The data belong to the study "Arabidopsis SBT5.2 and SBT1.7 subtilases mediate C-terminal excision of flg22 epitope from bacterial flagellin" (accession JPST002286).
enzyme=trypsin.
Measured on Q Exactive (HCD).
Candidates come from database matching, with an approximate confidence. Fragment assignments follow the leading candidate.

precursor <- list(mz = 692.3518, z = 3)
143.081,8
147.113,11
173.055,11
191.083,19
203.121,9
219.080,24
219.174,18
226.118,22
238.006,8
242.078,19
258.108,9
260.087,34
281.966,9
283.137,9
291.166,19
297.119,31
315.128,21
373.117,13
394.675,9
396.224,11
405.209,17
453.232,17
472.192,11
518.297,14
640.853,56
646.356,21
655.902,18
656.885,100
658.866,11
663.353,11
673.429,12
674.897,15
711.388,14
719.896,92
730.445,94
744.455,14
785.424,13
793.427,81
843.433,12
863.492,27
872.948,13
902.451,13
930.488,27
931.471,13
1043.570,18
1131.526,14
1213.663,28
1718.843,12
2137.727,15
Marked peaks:
  147.113 y1 +K
  291.166 y3 +SG
  405.209 y4 +N
  518.297 y5 +L
  646.356 y6 +Q
  793.427 y7 +F
  930.488 y8 +H
  1043.570 y9 +L
  1213.663 y11 +GL
  719.896 y13++ +PQ
  173.055 b2 +GD
  260.087 b3 +S
  711.388 y13-NH3++
  242.078 b3-H2O
  373.117 b4-H2O
  472.192 b5-H2O
  396.224 internal PQGL
Peptide: GDSMVFPQGLLHFQLNSGK
Confidence: 0.99
PTMs: none
Elemental formula: C93H143N25O27S
Calculated mass: 2074.0306 Da
Precursor error: +1.4 ppm
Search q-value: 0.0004
Order not fixed by the main ion series: G1-D2, M4-F6, P7-Q8, G9-L10, S17-G18